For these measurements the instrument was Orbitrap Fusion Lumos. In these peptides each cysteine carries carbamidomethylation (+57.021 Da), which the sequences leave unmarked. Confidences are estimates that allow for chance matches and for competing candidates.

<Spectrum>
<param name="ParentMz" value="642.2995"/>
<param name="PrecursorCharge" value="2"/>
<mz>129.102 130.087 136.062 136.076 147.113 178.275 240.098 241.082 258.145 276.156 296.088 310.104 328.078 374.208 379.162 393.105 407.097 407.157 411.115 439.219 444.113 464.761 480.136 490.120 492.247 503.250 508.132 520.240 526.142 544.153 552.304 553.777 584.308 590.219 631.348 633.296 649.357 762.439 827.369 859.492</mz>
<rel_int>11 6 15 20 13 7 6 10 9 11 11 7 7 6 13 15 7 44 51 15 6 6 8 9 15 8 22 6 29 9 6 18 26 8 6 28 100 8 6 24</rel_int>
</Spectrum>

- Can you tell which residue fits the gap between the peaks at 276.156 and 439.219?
  gap=163.063; residue=tyrosine (Y); residue mass=163.063

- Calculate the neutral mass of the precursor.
  M = (m/z − 1.00728) × 2 = 1282.584 Da.

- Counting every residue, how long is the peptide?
  It contains 10 residues.

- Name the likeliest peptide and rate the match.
  #1 QES(+79.97)PLPLYEK | firm

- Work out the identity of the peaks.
  129.102: y1-H2O, 130.087: y1-NH3, 136.076: Y immonium, 147.113: y1, 240.098: b2-H2O, 241.082: b2-NH3, 258.145: y2-H2O, 276.156: y2, 374.208: int. PLY, 407.097: b3-H2O, 439.219: y3, 464.761: y8-H3PO4^2, 503.250: int. PLYE, 552.304: y4, 631.348: y5-H2O, 633.296: p-H2O^2, 649.357: y5, 762.439: y6, 827.369: b7-H2O, 859.492: y7

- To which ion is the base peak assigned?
  m/z 649.357 is labelled y5, which refers to the last 5 residues (PLYEK), charge 1+.

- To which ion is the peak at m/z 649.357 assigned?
  The identity of the m/z 649.357 peak is y5: the last 5 residues (PLYEK), charge 1+.

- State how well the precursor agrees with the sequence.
  m/z calculated: 642.2996. Resulting error: -0.1 ppm.